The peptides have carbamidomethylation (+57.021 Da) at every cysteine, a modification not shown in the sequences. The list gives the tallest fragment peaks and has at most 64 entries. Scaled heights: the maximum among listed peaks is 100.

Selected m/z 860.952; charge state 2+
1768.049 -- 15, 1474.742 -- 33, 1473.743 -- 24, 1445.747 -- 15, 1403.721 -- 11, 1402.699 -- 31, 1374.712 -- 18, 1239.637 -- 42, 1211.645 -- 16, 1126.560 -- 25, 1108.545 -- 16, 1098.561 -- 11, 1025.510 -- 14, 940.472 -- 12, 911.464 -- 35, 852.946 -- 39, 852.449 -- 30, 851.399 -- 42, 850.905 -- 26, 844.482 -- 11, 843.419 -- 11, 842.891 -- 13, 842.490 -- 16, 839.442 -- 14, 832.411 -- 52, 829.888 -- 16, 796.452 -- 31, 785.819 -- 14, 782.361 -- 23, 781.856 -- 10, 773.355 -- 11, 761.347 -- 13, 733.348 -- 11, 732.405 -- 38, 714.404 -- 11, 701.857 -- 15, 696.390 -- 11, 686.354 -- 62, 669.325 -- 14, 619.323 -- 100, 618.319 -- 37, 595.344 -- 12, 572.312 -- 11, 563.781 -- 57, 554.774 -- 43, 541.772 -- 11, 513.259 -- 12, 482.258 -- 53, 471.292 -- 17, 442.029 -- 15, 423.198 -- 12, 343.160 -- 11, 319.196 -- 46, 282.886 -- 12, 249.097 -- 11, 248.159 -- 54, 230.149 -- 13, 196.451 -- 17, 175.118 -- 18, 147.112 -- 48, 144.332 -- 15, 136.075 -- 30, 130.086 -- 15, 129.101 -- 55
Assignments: y1-H2O at 129.101, y1-NH3 at 130.086, Imm-Y at 136.075, y1 at 147.112, y2-H2O at 230.149, y2 at 248.159, y3 at 319.196, y4 at 482.258, b9²⁺ at 513.259, b10-H2O²⁺ at 554.774, b10²⁺ at 563.781, b5 at 572.312, y5 at 595.344, b6-NH3 at 669.325, b6 at 686.354, y6 at 696.390, b12²⁺ at 701.857, b8 at 911.464, b9 at 1025.510, a10 at 1098.561, b10-H2O at 1108.545, b10 at 1126.560, a11 at 1211.645, b11 at 1239.637, a12 at 1374.712, b12 at 1402.699, a13 at 1445.747, b13 at 1473.743, b13 13C at 1474.742
Peptide call: RQSVTNPQNTLYATK (prob. 0.99)
Mods: none
Elemental formula: C73H121N23O25
Calculated monoisotopic mass: 1719.8904 Da
Matched intensity: 53%
Observed mass: 1719.889 Da
Order taken from the database: R1-T5, P7-Q8

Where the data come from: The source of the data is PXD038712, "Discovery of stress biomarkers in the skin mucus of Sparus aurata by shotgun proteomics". The sample comes from Sparus aurata. Experimental condition: material: skin mucus; treatment: hypoxia. Digestion protease: trypsin. These spectra were measured on Q Exactive.